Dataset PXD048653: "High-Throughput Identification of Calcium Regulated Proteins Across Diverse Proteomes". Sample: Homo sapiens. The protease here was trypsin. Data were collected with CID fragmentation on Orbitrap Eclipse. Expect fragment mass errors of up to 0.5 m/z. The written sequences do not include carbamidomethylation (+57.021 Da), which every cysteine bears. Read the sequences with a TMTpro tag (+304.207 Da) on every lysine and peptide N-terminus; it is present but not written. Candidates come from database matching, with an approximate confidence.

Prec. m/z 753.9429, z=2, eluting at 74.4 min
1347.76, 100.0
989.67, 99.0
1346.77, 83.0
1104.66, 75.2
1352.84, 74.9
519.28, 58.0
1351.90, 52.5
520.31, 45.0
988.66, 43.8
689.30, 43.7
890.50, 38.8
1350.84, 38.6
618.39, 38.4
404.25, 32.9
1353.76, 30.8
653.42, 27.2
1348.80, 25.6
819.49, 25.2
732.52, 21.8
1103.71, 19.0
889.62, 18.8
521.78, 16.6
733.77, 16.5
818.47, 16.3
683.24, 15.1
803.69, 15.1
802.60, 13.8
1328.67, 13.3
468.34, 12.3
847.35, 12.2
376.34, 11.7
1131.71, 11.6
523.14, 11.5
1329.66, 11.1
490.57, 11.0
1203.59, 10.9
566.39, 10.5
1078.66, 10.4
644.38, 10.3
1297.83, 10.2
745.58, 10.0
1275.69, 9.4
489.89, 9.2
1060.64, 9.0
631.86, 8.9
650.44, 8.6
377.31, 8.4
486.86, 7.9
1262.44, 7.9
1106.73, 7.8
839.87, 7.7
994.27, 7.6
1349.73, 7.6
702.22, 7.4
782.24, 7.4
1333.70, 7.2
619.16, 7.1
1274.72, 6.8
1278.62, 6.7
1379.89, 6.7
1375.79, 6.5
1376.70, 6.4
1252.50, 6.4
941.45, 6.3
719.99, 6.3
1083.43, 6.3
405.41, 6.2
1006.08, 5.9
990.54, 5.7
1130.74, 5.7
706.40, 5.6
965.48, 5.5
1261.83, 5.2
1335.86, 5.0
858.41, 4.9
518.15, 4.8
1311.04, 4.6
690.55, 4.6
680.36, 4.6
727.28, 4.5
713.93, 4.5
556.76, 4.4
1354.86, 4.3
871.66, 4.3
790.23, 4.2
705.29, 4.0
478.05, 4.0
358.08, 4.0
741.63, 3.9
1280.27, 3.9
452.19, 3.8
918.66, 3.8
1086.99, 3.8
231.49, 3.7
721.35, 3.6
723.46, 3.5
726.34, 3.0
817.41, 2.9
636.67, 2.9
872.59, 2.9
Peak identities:
y_7	705.29
y_8 +I	818.47
y_10 +VA	988.66
y_11 +D	1103.71
b_1 +V	404.25
b_2 +D	519.28
b_4 +VA	689.30
b_5 +I	802.60
b_10	1261.83
b_9-H2O	1130.74
a_1	376.34
y_6 or b_3	618.39
y_9 or b_6	889.62
b_1 M+1	405.41
Call: VDVAISTSALAR
Conf.: 0.99
Calculated monoisotopic mass: 1505.8738 Da
Error: -1.7 ppm
Protein match: COMM domain-containing protein 5 (COMMD5, Q9GZQ3)
Position in protein: 159-170
Measured neutral mass: 1505.871 Da
Order taken from the database: V3-A4, S6-L10, A11-R12